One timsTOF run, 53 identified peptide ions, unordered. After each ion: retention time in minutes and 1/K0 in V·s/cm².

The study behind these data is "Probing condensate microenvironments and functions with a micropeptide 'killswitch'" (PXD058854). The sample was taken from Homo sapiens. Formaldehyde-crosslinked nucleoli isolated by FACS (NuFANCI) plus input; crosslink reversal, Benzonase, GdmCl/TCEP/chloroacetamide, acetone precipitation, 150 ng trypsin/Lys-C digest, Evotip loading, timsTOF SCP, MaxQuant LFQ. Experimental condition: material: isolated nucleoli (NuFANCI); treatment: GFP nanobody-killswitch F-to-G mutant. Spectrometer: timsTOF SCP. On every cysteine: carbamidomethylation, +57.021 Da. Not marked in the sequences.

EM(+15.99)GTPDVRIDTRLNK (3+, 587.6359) RT 23.9 min; 1/K0 = 0.845
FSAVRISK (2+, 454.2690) RT 18.7 min; 1/K0 = 0.806
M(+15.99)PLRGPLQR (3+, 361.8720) RT 17.9 min; 1/K0 = 0.710
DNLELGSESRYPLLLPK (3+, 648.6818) RT 44.0 min; 1/K0 = 0.913
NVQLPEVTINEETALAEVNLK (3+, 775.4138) RT 52.4 min; 1/K0 = 1.018
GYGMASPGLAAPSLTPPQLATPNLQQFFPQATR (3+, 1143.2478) RT 60.9 min; 1/K0 = 1.168
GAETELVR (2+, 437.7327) RT 17.5 min; 1/K0 = 0.778
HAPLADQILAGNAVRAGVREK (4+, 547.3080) RT 30.5 min; 1/K0 = 0.828
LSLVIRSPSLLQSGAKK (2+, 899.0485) RT 37.4 min; 1/K0 = 1.196
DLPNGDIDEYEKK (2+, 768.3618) RT 24.4 min; 1/K0 = 1.030
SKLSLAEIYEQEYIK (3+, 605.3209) RT 41.4 min; 1/K0 = 0.875
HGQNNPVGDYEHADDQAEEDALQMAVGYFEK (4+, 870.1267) RT 51.7 min; 1/K0 = 1.064
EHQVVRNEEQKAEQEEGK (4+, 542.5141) RT 11.7 min; 1/K0 = 0.810
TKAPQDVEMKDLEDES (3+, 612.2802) RT 25.3 min; 1/K0 = 0.790
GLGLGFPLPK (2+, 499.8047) RT 46.7 min; 1/K0 = 0.844
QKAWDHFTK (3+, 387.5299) RT 14.1 min; 1/K0 = 0.705
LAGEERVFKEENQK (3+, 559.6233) RT 17.1 min; 1/K0 = 0.836
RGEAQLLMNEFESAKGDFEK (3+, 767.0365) RT 43.7 min; 1/K0 = 0.981
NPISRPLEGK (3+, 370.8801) RT 16.7 min; 1/K0 = 0.735
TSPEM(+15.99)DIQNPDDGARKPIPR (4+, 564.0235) RT 23.7 min; 1/K0 = 0.838
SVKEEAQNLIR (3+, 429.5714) RT 23.9 min; 1/K0 = 0.760
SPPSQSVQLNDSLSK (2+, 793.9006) RT 25.2 min; 1/K0 = 1.041
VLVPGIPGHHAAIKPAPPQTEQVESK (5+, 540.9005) RT 29.1 min; 1/K0 = 0.875
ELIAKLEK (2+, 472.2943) RT 22.0 min; 1/K0 = 0.854
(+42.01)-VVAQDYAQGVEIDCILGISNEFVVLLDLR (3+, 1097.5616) RT 58.6 min; 1/K0 = 1.127
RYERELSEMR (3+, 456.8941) RT 15.4 min; 1/K0 = 0.756
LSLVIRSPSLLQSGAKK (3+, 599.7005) RT 37.4 min; 1/K0 = 0.884
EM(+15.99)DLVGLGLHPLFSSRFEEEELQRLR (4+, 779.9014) RT 50.3 min; 1/K0 = 0.996
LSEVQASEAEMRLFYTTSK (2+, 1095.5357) RT 42.0 min; 1/K0 = 1.326
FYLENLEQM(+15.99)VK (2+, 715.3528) RT 41.2 min; 1/K0 = 1.025
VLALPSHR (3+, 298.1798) RT 20.4 min; 1/K0 = 0.657
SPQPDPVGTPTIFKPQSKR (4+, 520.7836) RT 28.7 min; 1/K0 = 0.808
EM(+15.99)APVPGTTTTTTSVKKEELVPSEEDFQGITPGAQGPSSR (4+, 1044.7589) RT 37.7 min; 1/K0 = 1.130
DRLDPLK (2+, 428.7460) RT 19.7 min; 1/K0 = 0.772
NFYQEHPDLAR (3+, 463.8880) RT 23.0 min; 1/K0 = 0.799
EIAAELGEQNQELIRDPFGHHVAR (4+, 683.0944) RT 38.0 min; 1/K0 = 0.923
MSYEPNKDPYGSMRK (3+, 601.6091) RT 18.9 min; 1/K0 = 0.847
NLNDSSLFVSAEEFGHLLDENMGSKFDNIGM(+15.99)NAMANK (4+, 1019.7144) RT 61.9 min; 1/K0 = 1.212
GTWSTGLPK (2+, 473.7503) RT 26.6 min; 1/K0 = 0.809
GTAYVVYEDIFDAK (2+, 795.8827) RT 47.6 min; 1/K0 = 1.063
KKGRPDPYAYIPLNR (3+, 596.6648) RT 28.4 min; 1/K0 = 0.820
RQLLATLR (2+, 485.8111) RT 24.2 min; 1/K0 = 0.840
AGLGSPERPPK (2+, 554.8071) RT 14.1 min; 1/K0 = 0.887
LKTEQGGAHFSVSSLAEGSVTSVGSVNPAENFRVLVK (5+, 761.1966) RT 47.3 min; 1/K0 = 1.045
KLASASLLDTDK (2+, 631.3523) RT 24.7 min; 1/K0 = 0.959
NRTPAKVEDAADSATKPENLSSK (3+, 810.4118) RT 17.5 min; 1/K0 = 0.942
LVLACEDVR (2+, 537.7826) RT 35.4 min; 1/K0 = 0.847
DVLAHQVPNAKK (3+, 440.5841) RT 15.3 min; 1/K0 = 0.694
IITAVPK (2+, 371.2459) RT 20.8 min; 1/K0 = 0.719
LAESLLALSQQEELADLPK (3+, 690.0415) RT 51.0 min; 1/K0 = 0.967
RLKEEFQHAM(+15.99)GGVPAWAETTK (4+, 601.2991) RT 34.2 min; 1/K0 = 0.849
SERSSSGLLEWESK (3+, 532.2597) RT 29.8 min; 1/K0 = 0.775
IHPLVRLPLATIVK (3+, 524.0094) RT 43.5 min; 1/K0 = 0.826